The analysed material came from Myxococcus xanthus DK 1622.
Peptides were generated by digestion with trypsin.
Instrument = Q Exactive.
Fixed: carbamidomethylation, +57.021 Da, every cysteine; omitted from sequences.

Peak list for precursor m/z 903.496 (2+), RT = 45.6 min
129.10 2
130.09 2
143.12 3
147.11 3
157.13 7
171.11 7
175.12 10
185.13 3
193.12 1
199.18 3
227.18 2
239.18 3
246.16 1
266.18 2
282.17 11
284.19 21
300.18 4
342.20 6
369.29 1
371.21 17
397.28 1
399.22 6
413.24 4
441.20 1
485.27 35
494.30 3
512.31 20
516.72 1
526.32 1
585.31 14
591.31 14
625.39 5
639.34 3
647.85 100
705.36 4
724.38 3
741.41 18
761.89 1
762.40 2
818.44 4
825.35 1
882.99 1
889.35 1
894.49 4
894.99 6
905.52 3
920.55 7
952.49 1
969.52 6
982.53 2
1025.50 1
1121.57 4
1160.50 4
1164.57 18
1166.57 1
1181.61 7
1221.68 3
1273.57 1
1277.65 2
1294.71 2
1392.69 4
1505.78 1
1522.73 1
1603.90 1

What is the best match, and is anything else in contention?
VAIIDIPDLDRPQNAR
Confidence: 0.99

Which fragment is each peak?
143.12 is a2, 157.13 is int AI-CO, 171.11 is b2, 175.12 is y1, 185.13 is int AI, 199.18 is int II-CO, 227.18 is int II, 246.16 is y2, 342.20 is int IID, 369.29 is a4, 397.28 is b4, 413.24 is int AIID, 441.20 is int DIPD, 485.27 is y8²⁺, 494.30 is b5-H2O, 512.31 is b5, 585.31 is y5, 591.31 is y10²⁺, 625.39 is b6, 639.34 is y11-NH3²⁺, 647.85 is y11²⁺, 705.36 is y12²⁺, 724.38 is y6-NH3, 741.41 is y6, 818.44 is y14²⁺, 894.49 is prec-H2O²⁺, 894.99 is prec-NH3²⁺, 952.49 is y8-NH3, 969.52 is y8, 1164.57 is y10-NH3, 1181.61 is y10, 1221.68 is b11, 1277.65 is y11-NH3, 1392.69 is y12-NH3, 1505.78 is y13-NH3